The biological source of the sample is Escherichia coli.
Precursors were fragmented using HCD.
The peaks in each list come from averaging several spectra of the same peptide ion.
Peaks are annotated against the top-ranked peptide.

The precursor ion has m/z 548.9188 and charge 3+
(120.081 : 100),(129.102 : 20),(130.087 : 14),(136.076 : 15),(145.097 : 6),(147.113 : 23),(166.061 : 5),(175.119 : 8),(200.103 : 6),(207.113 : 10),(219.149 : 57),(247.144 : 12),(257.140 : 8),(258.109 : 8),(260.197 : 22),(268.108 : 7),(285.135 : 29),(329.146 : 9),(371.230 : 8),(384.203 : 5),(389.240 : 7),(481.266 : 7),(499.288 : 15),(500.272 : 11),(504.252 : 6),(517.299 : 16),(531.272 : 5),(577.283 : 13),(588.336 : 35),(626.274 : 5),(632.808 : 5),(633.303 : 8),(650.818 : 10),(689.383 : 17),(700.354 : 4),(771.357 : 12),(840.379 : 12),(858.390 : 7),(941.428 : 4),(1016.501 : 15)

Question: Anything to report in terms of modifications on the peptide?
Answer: Yes, the peptide carries phosphorylation on S7.

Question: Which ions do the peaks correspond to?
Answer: 120.081: Imm-F, 219.149: a2+, 588.336: y5+, 285.135: int. FH, 147.113: y1+, 260.197: y2+, 129.102: y1-H2O+, 689.383: y6+, 517.299: y4+, 499.288: y4-H2O+, 1016.501: y11-H3PO4+, 130.087: y1-NH3+, 577.283: y12-H3PO4++, 247.144: b2+, 771.357: b8-H3PO4+, 500.272: y4-NH3+, 650.818: y13-H3PO4++, 329.146: int. AQE, 371.230: y3-H2O+, 258.109: int. QE, 257.140: int. FH-CO, 858.390: b9-H3PO4+, 389.240: y3+, 200.103: int. AQ, 531.272: b4+, 626.274: y12++, 384.203: int. VFH, 700.354: y14-H3PO4++

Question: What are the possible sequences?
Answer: FVFHGGS(ph)GSTAQEIK, 85%; FVFHGGSGS(ph)TAQEIK, 15%

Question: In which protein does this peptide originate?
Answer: Fructose-bisphosphate aldolase class 2 (fbaA, P0AB71), residues 262 to 276.

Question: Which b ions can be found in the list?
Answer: b2 and b4.

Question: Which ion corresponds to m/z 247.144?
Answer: You are looking at b2+ at m/z 247.144, which corresponds to the first 2 residues (FV), charge 1+.

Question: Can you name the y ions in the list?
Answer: y1, y2, y3, y4, y5, y6 and y12.